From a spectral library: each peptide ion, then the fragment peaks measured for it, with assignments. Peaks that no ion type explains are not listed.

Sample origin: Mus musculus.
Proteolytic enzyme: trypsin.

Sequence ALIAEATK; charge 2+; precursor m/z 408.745
102.0553 Th / 7 <E immonium>
129.1023 Th / 30 <y1-H2O>
130.0863 Th / 17 <y1-NH3>
147.1125 Th / 26 <y1>
157.1333 Th / 100 <a2>
185.1282 Th / 46 <b2>
230.1483 Th / 5 <y2-H2O>
248.1601 Th / 17 <y2>
272.1233 Th / 5 <int. AEA>
314.1714 Th / 7 <int. IAE>
319.1969 Th / 17 <y3>
430.2272 Th / 6 <y4-H2O>
448.2403 Th / 17 <y4>
519.2765 Th / 59 <y5>
632.3604 Th / 74 <y6>
Est. probability: 99%